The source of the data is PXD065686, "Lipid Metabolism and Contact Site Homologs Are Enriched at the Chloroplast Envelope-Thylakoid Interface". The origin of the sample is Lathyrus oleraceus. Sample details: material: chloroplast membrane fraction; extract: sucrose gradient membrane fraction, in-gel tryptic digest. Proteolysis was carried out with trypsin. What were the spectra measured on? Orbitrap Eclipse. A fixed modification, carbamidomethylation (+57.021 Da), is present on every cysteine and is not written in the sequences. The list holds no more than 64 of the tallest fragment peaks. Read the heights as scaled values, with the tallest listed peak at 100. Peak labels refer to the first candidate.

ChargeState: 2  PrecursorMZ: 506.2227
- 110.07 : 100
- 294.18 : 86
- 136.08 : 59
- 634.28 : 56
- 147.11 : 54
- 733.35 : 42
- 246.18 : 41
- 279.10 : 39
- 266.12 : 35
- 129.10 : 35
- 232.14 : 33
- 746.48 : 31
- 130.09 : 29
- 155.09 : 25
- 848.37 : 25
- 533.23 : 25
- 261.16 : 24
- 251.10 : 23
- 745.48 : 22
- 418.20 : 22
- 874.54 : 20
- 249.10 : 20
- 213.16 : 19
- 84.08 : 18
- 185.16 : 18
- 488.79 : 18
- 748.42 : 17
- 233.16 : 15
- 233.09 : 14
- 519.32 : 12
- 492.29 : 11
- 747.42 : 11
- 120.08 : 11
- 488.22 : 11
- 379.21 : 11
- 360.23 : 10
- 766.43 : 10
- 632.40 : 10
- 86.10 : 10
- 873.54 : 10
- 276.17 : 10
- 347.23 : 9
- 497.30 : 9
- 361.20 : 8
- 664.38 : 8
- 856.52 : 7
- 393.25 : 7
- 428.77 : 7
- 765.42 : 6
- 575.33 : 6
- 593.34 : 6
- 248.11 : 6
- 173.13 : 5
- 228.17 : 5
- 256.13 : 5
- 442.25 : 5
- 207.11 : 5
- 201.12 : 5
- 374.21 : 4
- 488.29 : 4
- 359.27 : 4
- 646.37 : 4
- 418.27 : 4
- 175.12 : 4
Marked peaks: 136.08 immonium Y, 175.12 y1, 232.14 y2, 251.10 a2, 279.10 b2, 418.20 y4, 533.23 y5, 634.28 y6, 733.35 y7, 848.37 y8
Candidate peptides:
1) YDVTDADGR (confidence 99%)
Molecular formula: C41H62N12O18
Calculated mass: 1010.4305 Da
Matched intensity: 27%
Protein: Protein LHCP TRANSLOCATION DEFECT (KIW84_056041, A0A9D4WX57)
Protein positions: 145-153
Likely co-fragmented peptide: HQLITATVK (2+, m/z 505.80): 147.11 y1, 246.18 y2, 266.12 b2, 347.23 y3, 379.21 b3, 418.27 y4, 492.29 b4, 519.32 y5, 593.34 b5, 632.40 y6, 664.38 b6, 745.48 y7, 873.54 y8